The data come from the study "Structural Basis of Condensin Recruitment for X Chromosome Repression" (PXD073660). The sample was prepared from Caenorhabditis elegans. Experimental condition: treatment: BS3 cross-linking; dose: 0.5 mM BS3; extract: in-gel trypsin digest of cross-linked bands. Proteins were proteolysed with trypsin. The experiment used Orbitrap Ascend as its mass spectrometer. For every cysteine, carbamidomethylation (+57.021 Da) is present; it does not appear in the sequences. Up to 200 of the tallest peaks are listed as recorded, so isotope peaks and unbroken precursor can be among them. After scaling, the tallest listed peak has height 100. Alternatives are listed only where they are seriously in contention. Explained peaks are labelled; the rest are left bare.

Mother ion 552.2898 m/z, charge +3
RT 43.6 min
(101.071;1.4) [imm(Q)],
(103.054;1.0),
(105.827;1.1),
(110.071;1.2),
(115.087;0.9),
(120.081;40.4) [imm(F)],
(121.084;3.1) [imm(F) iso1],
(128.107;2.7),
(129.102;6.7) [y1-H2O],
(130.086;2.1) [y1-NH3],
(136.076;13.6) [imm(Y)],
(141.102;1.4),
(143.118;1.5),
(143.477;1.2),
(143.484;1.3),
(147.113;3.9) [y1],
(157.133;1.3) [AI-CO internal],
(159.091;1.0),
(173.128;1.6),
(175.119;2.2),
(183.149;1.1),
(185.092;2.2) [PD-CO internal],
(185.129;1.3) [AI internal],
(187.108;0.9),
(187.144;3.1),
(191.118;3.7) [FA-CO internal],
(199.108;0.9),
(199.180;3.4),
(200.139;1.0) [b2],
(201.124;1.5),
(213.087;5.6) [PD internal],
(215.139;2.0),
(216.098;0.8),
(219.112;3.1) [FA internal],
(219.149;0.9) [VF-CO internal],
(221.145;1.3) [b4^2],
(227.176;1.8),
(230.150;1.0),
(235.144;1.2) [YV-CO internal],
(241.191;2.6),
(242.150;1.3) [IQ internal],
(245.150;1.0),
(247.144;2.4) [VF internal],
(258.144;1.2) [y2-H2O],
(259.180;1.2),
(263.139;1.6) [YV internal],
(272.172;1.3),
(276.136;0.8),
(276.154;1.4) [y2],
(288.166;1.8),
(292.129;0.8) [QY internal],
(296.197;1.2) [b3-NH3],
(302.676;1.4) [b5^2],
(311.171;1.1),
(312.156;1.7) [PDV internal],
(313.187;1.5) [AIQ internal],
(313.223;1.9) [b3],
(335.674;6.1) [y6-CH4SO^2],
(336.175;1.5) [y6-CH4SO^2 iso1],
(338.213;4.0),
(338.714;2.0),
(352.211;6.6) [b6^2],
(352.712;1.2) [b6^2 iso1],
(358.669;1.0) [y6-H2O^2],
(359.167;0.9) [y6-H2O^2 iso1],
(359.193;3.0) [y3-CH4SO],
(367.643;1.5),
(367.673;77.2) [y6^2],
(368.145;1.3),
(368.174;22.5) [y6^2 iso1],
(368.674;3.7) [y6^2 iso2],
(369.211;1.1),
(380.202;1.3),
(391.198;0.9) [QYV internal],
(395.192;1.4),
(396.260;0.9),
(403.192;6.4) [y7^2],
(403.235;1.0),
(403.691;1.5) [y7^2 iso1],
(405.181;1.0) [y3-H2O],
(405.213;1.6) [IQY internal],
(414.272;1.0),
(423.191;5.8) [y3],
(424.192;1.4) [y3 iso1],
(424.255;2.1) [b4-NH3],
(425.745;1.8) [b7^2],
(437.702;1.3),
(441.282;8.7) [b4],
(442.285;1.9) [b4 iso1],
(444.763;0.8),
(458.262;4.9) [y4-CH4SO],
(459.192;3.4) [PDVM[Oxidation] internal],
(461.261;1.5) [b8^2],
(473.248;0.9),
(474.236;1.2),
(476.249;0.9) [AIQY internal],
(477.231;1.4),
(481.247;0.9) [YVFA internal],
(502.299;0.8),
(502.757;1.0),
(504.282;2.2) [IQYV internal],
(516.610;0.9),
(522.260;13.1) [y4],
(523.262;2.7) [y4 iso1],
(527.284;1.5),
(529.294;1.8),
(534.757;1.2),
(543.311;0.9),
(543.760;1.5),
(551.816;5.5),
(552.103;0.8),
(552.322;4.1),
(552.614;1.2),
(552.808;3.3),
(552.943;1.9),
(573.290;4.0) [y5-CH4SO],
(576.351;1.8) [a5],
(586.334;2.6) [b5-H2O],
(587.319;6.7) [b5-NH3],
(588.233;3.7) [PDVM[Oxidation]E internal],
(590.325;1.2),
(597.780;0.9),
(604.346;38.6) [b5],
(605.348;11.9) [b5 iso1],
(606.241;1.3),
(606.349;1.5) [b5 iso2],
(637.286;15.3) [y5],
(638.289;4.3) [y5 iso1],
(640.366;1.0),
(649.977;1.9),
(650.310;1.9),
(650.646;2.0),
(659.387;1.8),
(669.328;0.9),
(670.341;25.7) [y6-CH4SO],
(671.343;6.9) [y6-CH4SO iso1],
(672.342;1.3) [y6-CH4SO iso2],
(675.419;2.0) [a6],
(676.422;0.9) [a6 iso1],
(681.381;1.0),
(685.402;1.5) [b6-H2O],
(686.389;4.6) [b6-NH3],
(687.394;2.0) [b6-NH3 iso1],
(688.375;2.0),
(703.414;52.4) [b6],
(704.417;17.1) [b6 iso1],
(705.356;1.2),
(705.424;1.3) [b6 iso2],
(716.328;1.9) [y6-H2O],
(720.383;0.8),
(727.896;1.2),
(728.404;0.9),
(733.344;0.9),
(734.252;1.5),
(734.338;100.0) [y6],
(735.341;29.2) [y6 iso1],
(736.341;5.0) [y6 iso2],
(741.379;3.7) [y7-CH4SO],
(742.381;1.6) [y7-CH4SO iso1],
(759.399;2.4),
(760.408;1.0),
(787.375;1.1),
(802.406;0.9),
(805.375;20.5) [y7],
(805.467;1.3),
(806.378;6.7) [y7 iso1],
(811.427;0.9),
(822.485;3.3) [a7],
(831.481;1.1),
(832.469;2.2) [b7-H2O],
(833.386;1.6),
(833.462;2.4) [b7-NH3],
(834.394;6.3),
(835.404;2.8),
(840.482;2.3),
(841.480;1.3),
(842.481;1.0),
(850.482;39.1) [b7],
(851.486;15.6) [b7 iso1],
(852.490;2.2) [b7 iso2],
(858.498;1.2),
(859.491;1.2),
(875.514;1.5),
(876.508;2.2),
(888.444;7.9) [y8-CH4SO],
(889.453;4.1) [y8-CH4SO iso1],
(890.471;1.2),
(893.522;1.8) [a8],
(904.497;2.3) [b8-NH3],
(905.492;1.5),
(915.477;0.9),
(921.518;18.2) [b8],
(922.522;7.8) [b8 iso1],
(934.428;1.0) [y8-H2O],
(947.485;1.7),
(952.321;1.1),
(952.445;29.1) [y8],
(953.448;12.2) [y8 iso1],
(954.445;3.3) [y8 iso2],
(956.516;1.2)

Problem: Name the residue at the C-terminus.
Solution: K (lysine).

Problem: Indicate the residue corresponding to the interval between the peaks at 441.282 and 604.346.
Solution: The spacing of 163.064 matches tyrosine (Y), whose residue mass is 163.063.

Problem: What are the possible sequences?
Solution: KAIQYVFAPDVM[Oxidation]EK
Confidence: confident
Runners-up: -